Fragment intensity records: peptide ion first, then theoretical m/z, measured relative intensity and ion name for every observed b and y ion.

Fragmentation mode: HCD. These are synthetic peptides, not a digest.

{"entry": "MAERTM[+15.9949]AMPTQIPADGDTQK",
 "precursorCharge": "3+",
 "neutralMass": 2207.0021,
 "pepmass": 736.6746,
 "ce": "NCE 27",
 "m_z": [147.113, 203.085, 275.171, 332.127, 376.219, 404.178, 416.196, 469.698, 472.738, 488.229, 548.267, 568.748, 632.778, 635.817, 663.294, 689.320, 734.332, 736.312, 736.856, 737.846, 807.349, 831.384, 938.389, 944.468, 1072.527, 1136.490, 1173.575, 1264.548, 1270.627, 1377.632],
 "h": [135, 138, 99, 75, 442, 120, 3086, 999, 203, 112, 771, 987, 762, 434, 645, 928, 420, 109, 1511, 1127, 220, 10000, 3706, 1121, 521, 254, 89, 649, 447, 477],
 "label": ["y(1)", "b(2)", "y(2)", "b(3)", "y(3)", "b(7)^2+", "y(8)^2+", "b(8)^2+", "y(9)^2+", "b(4)", "y(5)", "b(10)^2+", "b(11)^2+", "y(12)^2+", "y(6)", "b(12)^2+", "y(7)", "b(6)", "y(14)^2+", "b(13)^2+", "b(7)", "y(8)", "b(8)", "y(9)", "y(10)", "b(10)", "y(11)", "b(11)", "y(12)", "b(12)"]}

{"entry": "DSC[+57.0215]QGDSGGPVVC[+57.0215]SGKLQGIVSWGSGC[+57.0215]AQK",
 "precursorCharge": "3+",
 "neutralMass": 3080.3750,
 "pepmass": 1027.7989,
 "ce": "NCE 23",
 "m_z": [147.113, 203.066, 275.171, 346.208, 363.097, 491.155, 548.177, 563.261, 650.293, 663.204, 689.333, 707.314, 745.875, 750.236, 796.327, 807.257, 838.433, 852.869, 864.279, 881.949, 893.393, 916.899, 945.409, 961.964, 980.425, 1001.951, 1011.498, 1051.486, 1060.400, 1079.494, 1109.559, 1138.070, 1159.468, 1192.578, 1210.096, 1249.599, 1267.610, 1296.121, 1360.150, 1377.658, 1490.742],
 "h": [1213, 1169, 632, 925, 2593, 3147, 2194, 1196, 1425, 3191, 828, 6543, 586, 2003, 451, 996, 2363, 961, 2115, 3413, 3730, 1780, 740, 8877, 10000, 1571, 5166, 1912, 2871, 7456, 5264, 3167, 4187, 1115, 3381, 4023, 1433, 4778, 735, 1367, 665],
 "label": ["y(1)", "b(2)", "y(2)", "y(3)", "b(3)", "b(4)", "b(5)", "y(5)", "y(6)", "b(6)", "y(13)^2+", "y(7)", "y(14)^2+", "b(7)", "b(16)^2+", "b(8)", "y(16)^2+", "b(17)^2+", "b(9)", "y(17)^2+", "y(8)", "b(18)^2+", "b(19)^2+", "y(18)^2+", "y(9)", "b(20)^2+", "y(19)^2+", "b(21)^2+", "b(11)", "y(10)", "y(21)^2+", "y(22)^2+", "b(12)", "y(11)", "y(24)^2+", "y(12)", "y(25)^2+", "y(26)^2+", "y(27)^2+", "y(13)", "y(14)"]}

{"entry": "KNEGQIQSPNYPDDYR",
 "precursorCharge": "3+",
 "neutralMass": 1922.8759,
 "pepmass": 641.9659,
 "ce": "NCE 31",
 "m_z": [175.119, 243.145, 279.138, 333.148, 335.680, 338.182, 372.188, 399.709, 414.680, 443.225, 453.209, 491.751, 520.228, 548.773, 557.268, 563.744, 568.236, 630.304, 665.289, 670.352, 798.410, 828.352, 885.442, 942.395, 1039.448, 1096.538, 1126.480, 1254.539, 1259.601],
 "h": [659, 253, 385, 2349, 285, 7168, 322, 130, 406, 468, 1650, 60, 1501, 122, 3323, 303, 1370, 367, 10000, 2598, 1111, 2059, 1401, 1394, 3127, 843, 1443, 116, 157],
 "label": ["y(1)", "b(2)", "b(5)^2+", "y(5)^2+", "b(6)^2+", "y(2)", "b(3)", "b(7)^2+", "y(6)^2+", "b(8)^2+", "y(3)", "b(9)^2+", "y(8)^2+", "b(10)^2+", "b(5)", "y(9)^2+", "y(4)", "b(11)^2+", "y(5)", "b(6)", "b(7)", "y(6)", "b(8)", "y(7)", "y(8)", "b(10)", "y(9)", "y(10)", "b(11)"]}

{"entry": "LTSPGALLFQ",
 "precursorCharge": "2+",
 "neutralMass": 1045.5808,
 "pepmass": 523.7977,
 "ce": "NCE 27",
 "m_z": [147.076, 215.139, 294.145, 407.229, 520.313, 527.282, 640.366, 745.424, 753.451, 832.456, 900.519],
 "h": [10000, 740, 9233, 1433, 1532, 1487, 1779, 2035, 2096, 851, 830],
 "label": ["y(1)", "b(2)", "y(2)", "y(3)", "y(4)", "b(6)", "b(7)", "y(7)", "b(8)", "y(8)", "b(9)"]}

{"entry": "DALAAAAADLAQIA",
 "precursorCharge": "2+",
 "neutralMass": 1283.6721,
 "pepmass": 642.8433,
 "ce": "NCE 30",
 "m_z": [187.071, 203.139, 300.155, 331.198, 371.193, 442.230, 513.267, 584.304, 655.341, 770.368, 883.452, 954.489],
 "h": [4536, 7671, 10000, 1447, 8115, 7769, 7466, 7124, 3967, 4543, 3040, 2424],
 "label": ["b(2)", "y(2)", "b(3)", "y(3)", "b(4)", "b(5)", "b(6)", "b(7)", "b(8)", "b(9)", "b(10)", "b(11)"]}

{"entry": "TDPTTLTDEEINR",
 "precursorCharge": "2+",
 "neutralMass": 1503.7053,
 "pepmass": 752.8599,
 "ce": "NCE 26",
 "m_z": [175.119, 217.082, 289.162, 314.135, 402.246, 415.182, 495.249, 516.230, 531.289, 545.772, 596.296, 629.314, 644.823, 660.331, 702.336, 730.362, 775.358, 876.406, 974.431, 989.490, 1090.537, 1103.474, 1191.585, 1288.638, 1403.665],
 "h": [136, 506, 309, 189, 258, 266, 28, 261, 323, 59, 68, 767, 10000, 607, 224, 172, 1103, 3083, 29, 1608, 1710, 31, 620, 573, 22],
 "label": ["y(1)", "b(2)", "y(2)", "b(3)", "y(3)", "b(4)", "y(8)^2+", "b(5)", "y(4)", "y(9)^2+", "y(10)^2+", "b(6)", "y(11)^2+", "y(5)", "y(12)^2+", "b(7)", "y(6)", "y(7)", "b(9)", "y(8)", "y(9)", "b(10)", "y(10)", "y(11)", "y(12)"]}

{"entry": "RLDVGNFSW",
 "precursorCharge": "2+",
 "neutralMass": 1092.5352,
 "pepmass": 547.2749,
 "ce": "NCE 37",
 "m_z": [205.097, 270.192, 292.129, 385.219, 401.714, 484.288, 541.309, 655.352, 802.421, 889.453],
 "h": [9170, 344, 3633, 3521, 219, 1633, 1857, 10000, 2966, 2844],
 "label": ["y(1)", "b(2)", "y(2)", "b(3)", "b(7)^2+", "b(4)", "b(5)", "b(6)", "b(7)", "b(8)"]}

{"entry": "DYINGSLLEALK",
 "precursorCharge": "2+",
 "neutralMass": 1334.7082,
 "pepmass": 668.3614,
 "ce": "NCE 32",
 "m_z": [147.113, 260.197, 279.098, 331.234, 392.182, 460.277, 506.225, 573.361, 686.445, 773.477, 830.498, 944.541, 1057.625],
 "h": [2856, 1080, 7808, 1281, 1096, 1595, 191, 1449, 973, 868, 4790, 10000, 2690],
 "label": ["y(1)", "y(2)", "b(2)", "y(3)", "b(3)", "y(4)", "b(4)", "y(5)", "y(6)", "y(7)", "y(8)", "y(9)", "y(10)"]}

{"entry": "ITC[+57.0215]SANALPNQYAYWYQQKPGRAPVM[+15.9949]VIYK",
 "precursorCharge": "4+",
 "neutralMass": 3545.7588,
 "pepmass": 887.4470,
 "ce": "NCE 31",
 "m_z": [147.113, 215.139, 310.176, 423.260, 462.202, 623.852, 647.282, 687.900, 718.319, 815.958, 831.403, 897.490, 990.530, 1072.062, 1107.580, 1189.112, 1246.698, 1253.141, 1358.689],
 "h": [4658, 7358, 10000, 2476, 1808, 3313, 1875, 1044, 7827, 1549, 3296, 6592, 6445, 5776, 5664, 3066, 5225, 1803, 5122],
 "label": ["y(1)", "b(2)", "y(2)", "y(3)", "b(4)", "y(11)^2+", "b(6)", "y(12)^2+", "b(7)", "y(14)^2+", "b(8)", "y(15)^2+", "y(16)^2+", "y(17)^2+", "y(18)^2+", "y(19)^2+", "y(11)", "y(20)^2+", "y(22)^2+"]}

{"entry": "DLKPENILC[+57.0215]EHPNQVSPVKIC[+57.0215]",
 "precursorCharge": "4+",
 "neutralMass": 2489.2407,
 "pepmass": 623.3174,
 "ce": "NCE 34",
 "m_z": [179.048, 229.118, 292.133, 308.678, 349.179, 352.194, 357.213, 405.721, 420.228, 462.263, 519.296, 563.607, 571.305, 583.309, 616.349, 625.640, 639.835, 675.330, 697.352, 703.381, 780.877, 784.371, 792.412, 810.436, 840.913, 844.907, 894.441, 923.520, 1349.652],
 "h": [10000, 1885, 2019, 6543, 659, 1375, 922, 814, 4707, 187, 1840, 482, 278, 1279, 9868, 602, 303, 849, 6592, 4893, 2576, 1357, 421, 3816, 908, 5400, 619, 447, 279],
 "label": ["y(1)", "b(2)", "y(2)", "y(5)^2+", "b(6)^2+", "y(6)^2+", "b(3)", "b(7)^2+", "y(3)", "b(8)^2+", "y(4)", "b(14)^3+", "y(10)^2+", "b(5)", "y(5)", "b(16)^3+", "y(11)^2+", "b(11)^2+", "b(6)", "y(6)", "b(13)^2+", "y(13)^2+", "y(20)^3+", "b(7)", "y(14)^2+", "b(14)^2+", "b(15)^2+", "b(8)", "b(11)"]}

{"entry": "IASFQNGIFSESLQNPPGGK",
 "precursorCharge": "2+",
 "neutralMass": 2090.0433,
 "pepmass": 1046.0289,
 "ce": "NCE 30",
 "m_z": [185.128, 261.156, 272.160, 358.208, 455.261, 569.304, 697.363, 718.352, 810.447, 831.436, 897.479, 1026.521, 1113.553, 1260.622, 1373.706, 1430.727, 1544.770],
 "h": [596, 254, 583, 1774, 10000, 2319, 612, 526, 690, 356, 628, 455, 1257, 2712, 319, 917, 663],
 "label": ["b(2)", "y(3)", "b(3)", "y(4)", "y(5)", "y(6)", "y(7)", "b(7)", "y(8)", "b(8)", "y(9)", "y(10)", "y(11)", "y(12)", "y(13)", "y(14)", "y(15)"]}